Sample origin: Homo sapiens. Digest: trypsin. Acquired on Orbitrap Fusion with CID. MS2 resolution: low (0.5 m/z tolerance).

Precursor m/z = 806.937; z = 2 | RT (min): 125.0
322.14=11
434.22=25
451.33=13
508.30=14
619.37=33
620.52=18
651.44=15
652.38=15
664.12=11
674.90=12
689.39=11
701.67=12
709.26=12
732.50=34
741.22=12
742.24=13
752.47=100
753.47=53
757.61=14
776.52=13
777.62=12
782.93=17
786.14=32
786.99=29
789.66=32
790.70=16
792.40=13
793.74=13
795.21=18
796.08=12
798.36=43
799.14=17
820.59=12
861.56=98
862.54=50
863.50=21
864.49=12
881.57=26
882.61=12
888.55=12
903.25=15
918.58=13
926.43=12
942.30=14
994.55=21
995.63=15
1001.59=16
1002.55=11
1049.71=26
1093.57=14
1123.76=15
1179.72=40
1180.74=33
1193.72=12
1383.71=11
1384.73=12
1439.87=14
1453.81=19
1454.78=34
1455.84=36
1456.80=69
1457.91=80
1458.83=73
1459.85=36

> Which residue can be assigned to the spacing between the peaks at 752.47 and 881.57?
The gap is 129.10, which matches glutamate (E), residue mass 129.04.

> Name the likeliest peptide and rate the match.
[TMTpro]-EGQIEPSFVFR - very strong

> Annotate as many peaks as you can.
322.14 = y2, 434.22 = b1, 619.37 = b3, 732.50 = b4, 752.47 = y6, 753.47 = y6+i, 798.36 = precursor-H2O^2, 861.56 = b5, 862.54 = b5+i, 881.57 = y7, 882.61 = y7+i, 994.55 = y8, 995.63 = y8+i, 1179.72 = y10, 1180.74 = y10+i

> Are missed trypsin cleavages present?
None were missed.

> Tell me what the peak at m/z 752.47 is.
That peak, m/z 752.47, is y6: the last 6 residues (PSFVFR), charge 1+.

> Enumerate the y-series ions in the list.
y2, y6, y7, y8 and y10.